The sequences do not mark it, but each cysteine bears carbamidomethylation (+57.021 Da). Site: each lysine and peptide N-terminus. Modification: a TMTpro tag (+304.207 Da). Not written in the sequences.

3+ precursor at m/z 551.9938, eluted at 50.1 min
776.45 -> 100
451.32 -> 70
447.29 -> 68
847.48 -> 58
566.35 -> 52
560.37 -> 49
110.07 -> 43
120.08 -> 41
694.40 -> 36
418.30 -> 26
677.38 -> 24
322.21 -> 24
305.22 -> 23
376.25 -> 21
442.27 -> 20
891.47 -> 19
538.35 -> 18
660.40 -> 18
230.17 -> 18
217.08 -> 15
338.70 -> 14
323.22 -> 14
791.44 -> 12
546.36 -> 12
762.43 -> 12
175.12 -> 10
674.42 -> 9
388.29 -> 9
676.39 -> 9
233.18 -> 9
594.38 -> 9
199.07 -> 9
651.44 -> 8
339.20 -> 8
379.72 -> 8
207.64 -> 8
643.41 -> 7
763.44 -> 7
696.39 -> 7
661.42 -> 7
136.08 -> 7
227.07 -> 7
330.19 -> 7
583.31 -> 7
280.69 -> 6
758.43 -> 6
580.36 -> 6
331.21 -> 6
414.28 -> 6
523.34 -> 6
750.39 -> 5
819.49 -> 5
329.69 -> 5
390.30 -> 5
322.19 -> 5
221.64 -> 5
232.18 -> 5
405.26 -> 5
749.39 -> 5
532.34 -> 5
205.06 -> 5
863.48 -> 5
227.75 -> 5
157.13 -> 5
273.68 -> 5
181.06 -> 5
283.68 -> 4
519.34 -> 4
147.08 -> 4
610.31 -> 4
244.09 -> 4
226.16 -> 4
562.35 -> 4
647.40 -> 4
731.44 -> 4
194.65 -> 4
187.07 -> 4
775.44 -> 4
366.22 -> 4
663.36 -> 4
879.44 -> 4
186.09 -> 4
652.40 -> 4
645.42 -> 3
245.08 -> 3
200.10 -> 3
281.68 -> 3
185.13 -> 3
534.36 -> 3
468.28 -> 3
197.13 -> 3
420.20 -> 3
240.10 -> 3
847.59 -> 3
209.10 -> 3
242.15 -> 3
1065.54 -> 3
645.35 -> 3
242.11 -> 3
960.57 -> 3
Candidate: AALTDAIQDK, very strong, 99%
Share of listed intensity explained: 51%
Bonds covered: 9 of 9
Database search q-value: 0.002
Protein: Stalled ribosome sensor GCN1 (GCN1, Q92616)
Taxon: Homo sapiens
Residues the ladder does not order: none
Peaks accounted for:
internal AL-CO	157.13
internal AL	185.13
internal DA	187.07
internal TD-H2O	199.07
internal TD	217.08
y_1++	226.16
internal IQ	242.15
internal QD	244.09
y_2++	283.68
tag ion	305.22
y_3-H2O++	338.70
y_3-NH3++	339.20
b_1+	376.25
b_2+	447.29
y_1+	451.32
b_3+	560.37
y_2+	566.35
b_4-H2O+	643.41
b_4+	661.42
y_3-H2O+	676.39
y_3-NH3+	677.38
y_3+	694.40
b_5-H2O+	758.43
b_5+	776.45
a_6+	819.49
b_6+	847.48
b_7+	960.57

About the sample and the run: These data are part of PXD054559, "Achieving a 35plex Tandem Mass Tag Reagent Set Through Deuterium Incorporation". Taxon: Homo sapiens. Conditions of this sample: material: cells. Protein digestion was performed with trypsin. MS2 fragmentation method: HCD.